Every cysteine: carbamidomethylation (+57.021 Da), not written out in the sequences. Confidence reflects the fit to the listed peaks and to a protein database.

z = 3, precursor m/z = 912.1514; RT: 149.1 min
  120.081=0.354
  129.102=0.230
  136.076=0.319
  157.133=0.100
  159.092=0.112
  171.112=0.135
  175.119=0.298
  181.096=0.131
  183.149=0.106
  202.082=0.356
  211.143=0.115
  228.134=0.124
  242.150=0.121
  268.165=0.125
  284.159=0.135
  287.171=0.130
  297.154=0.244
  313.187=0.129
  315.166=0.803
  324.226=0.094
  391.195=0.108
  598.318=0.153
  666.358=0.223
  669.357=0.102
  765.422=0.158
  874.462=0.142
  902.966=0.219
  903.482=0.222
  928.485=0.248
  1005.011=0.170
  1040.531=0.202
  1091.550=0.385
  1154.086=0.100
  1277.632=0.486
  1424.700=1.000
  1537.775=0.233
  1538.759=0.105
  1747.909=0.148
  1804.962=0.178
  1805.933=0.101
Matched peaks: 175.119 [y1]; 391.195 [y3]; 666.358 [y5]; 765.422 [y6]; 928.485 [y7]; 1091.550 [y8]; 1277.632 [y9]; 1424.700 [y10]; 1537.775 [y11]; 1747.909 [y13]; 874.462 [y13²⁺]; 1804.962 [y14]; 902.966 [y14²⁺]; 1005.011 [y16²⁺]; 1040.531 [y17²⁺]; 1154.086 [y20²⁺]; 202.082 [b2]; 315.166 [b3]; 297.154 [b3-H2O]; 287.171 [a3]; 171.112 [internal LG]; 183.149 [internal PL-CO]; 211.143 [internal PL]; 228.134 [internal GAV]; 242.150 [internal LGA]; 268.165 [internal GPL]; 324.226 [internal PLI]; 120.081 [imm. F]; 136.076 [imm. Y]; 159.092 [imm. W]
Proposed sequence: NSLLGAVAGFGPLIFWYYVFKTDR (firm, 99%)
Modifications: none | Theoretical neutral mass: 2733.4319 Da | Share of listed intensity explained: 84% | Bond coverage: 16 of 23 | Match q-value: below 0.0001 | Protein match: NADH dehydrogenase [ubiquinone] 1 beta subcomplex subunit 4 (Ndufb4, Q9CQC7) | Position in protein: 86-109 | Organism: Mus musculus | Stretches of unproven order: N1-S2, G5-V7, G9-F10, P12-L13, F20-K21, T22-D23

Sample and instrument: The biological source of the sample is Mus musculus. Conditions of this sample: genotype: wild type; material: kidney; extract: integral membrane fraction (carbonate-extracted); time: adult. Proteolysis: trypsin.